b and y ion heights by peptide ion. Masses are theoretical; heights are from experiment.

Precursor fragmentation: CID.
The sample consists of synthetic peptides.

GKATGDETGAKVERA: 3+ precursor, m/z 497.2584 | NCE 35
<peaks>
186.124[11] "b(2)"
246.156[1] "y(2)"
257.161[3] "b(3)"
301.685[1] "y(5)^2+"
358.208[2] "b(4)"
365.714[3] "y(7)^2+"
375.199[2] "y(3)"
416.238[29] "y(8)^2+"
474.267[15] "y(4)"
480.759[12] "y(9)^2+"
530.257[4] "b(6)"
538.273[3] "y(10)^2+"
558.288[3] "b(12)^2+"
566.783[23] "y(11)^2+"
602.362[4] "y(5)"
617.307[66] "y(12)^2+"
622.810[3] "b(13)^2+"
652.826[100] "y(13)^2+"
659.299[4] "b(7)"
730.421[3] "y(7)"
831.468[2] "y(8)"
888.406[1] "b(10)"
</peaks>

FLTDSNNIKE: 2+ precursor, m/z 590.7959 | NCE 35
<peaks>
261.160[37] "b(2)"
276.155[34] "y(2)"
362.207[9] "b(3)"
389.239[6] "y(3)"
410.196[6] "y(7)^2+"
460.720[9] "y(8)^2+"
477.234[11] "b(4)"
503.282[9] "y(4)"
517.262[9] "y(9)^2+"
564.266[14] "b(5)"
617.325[6] "y(5)"
704.357[11] "y(6)"
792.352[6] "b(7)"
819.384[20] "y(7)"
905.436[37] "b(8)"
920.432[100] "y(8)"
1033.531[11] "b(9)"
</peaks>

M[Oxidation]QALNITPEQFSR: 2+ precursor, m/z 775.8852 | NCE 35
<peaks>
262.151[2] "y(2)"
276.101[6] "b(2)"
347.138[14] "b(3)"
409.219[4] "y(3)"
432.714[2] "y(7)^2+"
460.222[13] "b(4)"
537.278[4] "y(4)"
574.265[10] "b(5)"
666.321[2] "y(5)"
687.349[51] "b(6)"
702.367[1] "y(12)^2+"
763.373[92] "y(6)"
788.397[18] "b(7)"
864.421[100] "y(7)"
977.505[23] "y(8)"
1014.492[2] "b(9)"
1091.548[42] "y(9)"
1142.551[4] "b(10)"
1204.632[19] "y(10)"
1275.669[14] "y(11)"
1289.620[3] "b(11)"
1376.651[2] "b(12)"
</peaks>

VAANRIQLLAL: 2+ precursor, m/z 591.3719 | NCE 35
<peaks>
203.139[8] "y(2)"
242.150[2] "b(3)"
313.193[1] "b(6)^2+"
316.223[5] "y(3)"
377.222[1] "b(7)^2+"
429.307[8] "y(4)"
433.764[19] "b(8)^2+"
490.306[57] "b(9)^2+"
506.319[5] "y(9)^2+"
512.294[23] "b(5)"
525.825[100] "b(10)^2+"
541.838[2] "y(10)^2+"
557.366[6] "y(5)"
625.378[9] "b(6)"
670.450[2] "y(6)"
753.437[21] "b(7)"
866.521[25] "b(8)"
940.594[2] "y(8)"
979.605[34] "b(9)"
1011.631[2] "y(9)"
1050.642[4] "b(10)"
</peaks>

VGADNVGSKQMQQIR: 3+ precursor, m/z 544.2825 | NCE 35
<peaks>
175.119[2] "y(1)"
228.134[1] "b(3)"
272.664[2] "y(4)^2+"
288.203[1] "y(2)"
343.161[3] "b(4)"
402.213[1] "y(6)^2+"
416.262[3] "y(3)"
457.204[3] "b(5)"
466.261[5] "y(7)^2+"
478.743[2] "b(10)^2+"
509.777[4] "y(8)^2+"
538.287[8] "y(9)^2+"
556.273[2] "b(6)"
587.822[11] "y(10)^2+"
644.843[14] "y(11)^2+"
672.322[2] "b(13)^2+"
675.361[5] "y(5)"
702.357[24] "y(12)^2+"
728.864[3] "b(14)^2+"
737.875[52] "y(13)^2+"
766.386[100] "y(14)^2+"
803.419[4] "y(6)"
828.421[1] "b(9)"
</peaks>

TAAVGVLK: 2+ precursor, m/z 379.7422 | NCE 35
<peaks>
147.113[2] "y(1)"
173.092[35] "b(2)"
244.129[8] "b(3)"
260.197[2] "y(2)"
293.700[2] "y(6)^2+"
343.198[6] "b(4)"
359.265[1] "y(3)"
416.287[14] "y(4)"
515.355[13] "y(5)"
586.392[100] "y(6)"
612.372[2] "b(7)"
657.429[4] "y(7)"
</peaks>

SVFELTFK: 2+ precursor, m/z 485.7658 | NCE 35
<peaks>
187.108[24] "b(2)"
294.181[3] "y(2)"
334.176[2] "b(3)"
392.716[16] "y(6)^2+"
395.229[5] "y(3)"
442.250[2] "y(7)^2+"
463.219[7] "b(4)"
508.313[6] "y(4)"
576.303[2] "b(5)"
637.356[7] "y(5)"
677.350[1] "b(6)"
784.424[100] "y(6)"
</peaks>